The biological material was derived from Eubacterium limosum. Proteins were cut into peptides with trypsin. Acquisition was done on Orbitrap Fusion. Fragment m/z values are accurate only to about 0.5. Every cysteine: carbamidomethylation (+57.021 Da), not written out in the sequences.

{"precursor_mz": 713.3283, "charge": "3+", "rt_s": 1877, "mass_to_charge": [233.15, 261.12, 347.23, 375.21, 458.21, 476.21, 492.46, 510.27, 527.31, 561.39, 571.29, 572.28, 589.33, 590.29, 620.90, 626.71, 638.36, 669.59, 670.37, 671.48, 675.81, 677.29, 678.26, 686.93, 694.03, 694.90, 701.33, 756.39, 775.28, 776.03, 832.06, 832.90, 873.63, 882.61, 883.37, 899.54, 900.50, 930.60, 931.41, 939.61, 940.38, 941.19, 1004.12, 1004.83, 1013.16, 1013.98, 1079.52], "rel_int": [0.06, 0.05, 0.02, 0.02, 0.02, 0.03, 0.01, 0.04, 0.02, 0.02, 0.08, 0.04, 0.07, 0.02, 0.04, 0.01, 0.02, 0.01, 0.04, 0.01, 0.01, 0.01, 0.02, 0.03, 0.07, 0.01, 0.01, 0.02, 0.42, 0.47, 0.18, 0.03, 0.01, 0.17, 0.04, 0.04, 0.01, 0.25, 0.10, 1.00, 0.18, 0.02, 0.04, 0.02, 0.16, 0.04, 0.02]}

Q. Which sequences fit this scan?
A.
1. IFNTIYCELCGEGAPEHK: 99%

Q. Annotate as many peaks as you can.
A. a_2 (233.15), b_2 (261.12), a_3 (347.23), b_3 (375.21), b_4-H2O (458.21), b_4 (476.21), y_4 (510.27), a_5 (561.39), b_5-H2O (571.29), b_5 (589.33), b_5+i (590.29), y_12²⁺ (694.03), y_13²⁺ (775.28), y_14²⁺ (832.06), y_15²⁺ (882.61), y_16-H2O²⁺ (930.60), y_16²⁺ (939.61), y_17²⁺ (1013.16), y_10-H2O (1079.52)

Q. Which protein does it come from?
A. FmdE family protein (PTZ04_09195, A0ABT5UNB1), residues 136 to 153 (not unique: other genes encoding it, 2).

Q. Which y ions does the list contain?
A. y4, y12, y13, y14, y15, y16 and y17.

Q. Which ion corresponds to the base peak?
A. It is y_16²⁺ at m/z 939.61: the last 16 residues (NTIYCELCGEGAPEHK), charge 2+.

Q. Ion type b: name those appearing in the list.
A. b2, b3, b4 and b5.